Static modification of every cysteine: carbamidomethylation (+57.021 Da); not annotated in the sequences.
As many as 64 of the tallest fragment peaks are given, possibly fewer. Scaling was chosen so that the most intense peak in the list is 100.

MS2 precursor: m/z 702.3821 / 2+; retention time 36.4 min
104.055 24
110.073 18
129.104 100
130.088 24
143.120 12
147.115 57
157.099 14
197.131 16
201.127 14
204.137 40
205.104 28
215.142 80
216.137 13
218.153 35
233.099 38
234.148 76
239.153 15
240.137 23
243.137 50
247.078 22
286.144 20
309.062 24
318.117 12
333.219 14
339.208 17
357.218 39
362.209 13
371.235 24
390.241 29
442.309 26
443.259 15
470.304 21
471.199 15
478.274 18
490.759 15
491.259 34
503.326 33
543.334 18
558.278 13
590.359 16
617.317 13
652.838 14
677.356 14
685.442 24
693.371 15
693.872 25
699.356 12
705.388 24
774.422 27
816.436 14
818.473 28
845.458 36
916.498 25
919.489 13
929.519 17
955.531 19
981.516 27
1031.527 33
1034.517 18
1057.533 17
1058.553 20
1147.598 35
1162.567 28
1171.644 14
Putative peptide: KQLDELSNEISK (firm, 99%)
PTMs: none
Theoretical neutral mass: 1402.7304 Da
Explained intensity: 27%
Bonds covered: 7 of 11
Species: Carnobacterium divergens
Measured neutral mass: 1402.750 Da
Ions assigned: y_1-18 (129.104), y_1-17 (130.088), y_1 (147.115), y_2-18 (216.137), y_2 (234.148), b_2-18 (239.153), b_2-17 (240.137), y_6 (677.356), precursor-18^2 (693.371), precursor-17^2 (693.872), y_8 (919.489), y_9 (1034.517), b_9 (1057.533), y_10 (1147.598)
Probable second peptide in the scan: VADYHLTVTGEAK (2+, m/z 702.37): y_2 (218.153), b_3 (286.144), b_6 (699.356), y_7 (705.388), y_8 (818.473), y_9 (955.531)

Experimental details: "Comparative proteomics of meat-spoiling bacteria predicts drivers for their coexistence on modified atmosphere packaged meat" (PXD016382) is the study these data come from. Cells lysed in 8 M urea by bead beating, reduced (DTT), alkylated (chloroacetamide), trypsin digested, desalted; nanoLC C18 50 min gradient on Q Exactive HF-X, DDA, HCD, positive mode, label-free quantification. The proteins were cleaved with trypsin. Which instrument and fragmentation? Q Exactive HF-X and HCD.